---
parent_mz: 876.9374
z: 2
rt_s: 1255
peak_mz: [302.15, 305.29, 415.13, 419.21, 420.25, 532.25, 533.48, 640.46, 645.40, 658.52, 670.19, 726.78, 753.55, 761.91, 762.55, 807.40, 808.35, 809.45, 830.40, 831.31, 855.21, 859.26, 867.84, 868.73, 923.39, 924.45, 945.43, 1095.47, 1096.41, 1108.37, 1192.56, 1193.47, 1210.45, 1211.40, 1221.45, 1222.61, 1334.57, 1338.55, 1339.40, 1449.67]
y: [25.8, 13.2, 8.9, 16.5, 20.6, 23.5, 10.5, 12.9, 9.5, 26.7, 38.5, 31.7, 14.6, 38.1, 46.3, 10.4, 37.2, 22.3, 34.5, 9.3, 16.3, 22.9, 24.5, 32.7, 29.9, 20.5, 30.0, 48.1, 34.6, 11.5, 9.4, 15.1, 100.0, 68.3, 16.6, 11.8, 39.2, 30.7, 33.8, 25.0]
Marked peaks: y3 +GTK = 305.29; y4 +N = 419.21; y5 +I = 532.25; y6 +I = 645.40; y7 +Y = 808.35; y8 +D = 923.39; y10 +GD = 1095.47; y11 +D = 1210.45; y12 +K = 1338.55; y12 2+ = 670.19; y13 2+ +L = 726.78; y14 2+ +A = 761.91; b3 +TEA = 302.15; b4 +L = 415.13; b8 = 830.40; b9 +D = 945.43; b10 +Y = 1108.37; b11 +I = 1221.45; b12 +I = 1334.57; y11-H2O = 1192.56; y11-NH3 or a11 = 1193.47; p-H2O 2+ = 867.84; p-NH3 2+ = 868.73; y7 isotope = 809.45; b8 isotope = 831.31; y8 isotope = 924.45; y10 isotope = 1096.41; y11 isotope = 1211.40; b11 isotope = 1222.61
Suggested sequence: TEALKDGDDYIINGTK
Certainty: 99%
Runners-up: none found
Chemical formula: C75H121N19O29
Precursor mass error: +1.4 ppm
Intensity explained: 78%
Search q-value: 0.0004
Protein match: Acyl-CoA dehydrogenase (acdA_1, A0A136WBL6)
Position in protein: 139-154
Protein's organism: Anaerotignum neopropionicum
Order taken from the database: T1-E2, G7-D8, G14-K16

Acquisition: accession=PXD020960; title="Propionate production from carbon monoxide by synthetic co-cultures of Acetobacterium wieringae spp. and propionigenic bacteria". The study's record names Acetobacterium wieringae and Anaerotignum neopropionicum DSM 3847. Recorded for this sample: strain: Acetobacterium wieringae strain JM + Anaerotignum neopropionicum DSM 3847; material: cell pellet; treatment: carbon monoxide with 20 mM acetate; medium: basal medium with 1 mM formate, 0.1 g/L yeast extract, 20 mM acetate, CO/N2/CO2 (50:30:20) headspace; time: day 4; extract: SDS lysate, in-gel trypsin digest; fraction: gel slice 2. Protease: trypsin. Instrument: LTQ Orbitrap, CID. Expect fragment mass errors of up to 0.5 m/z.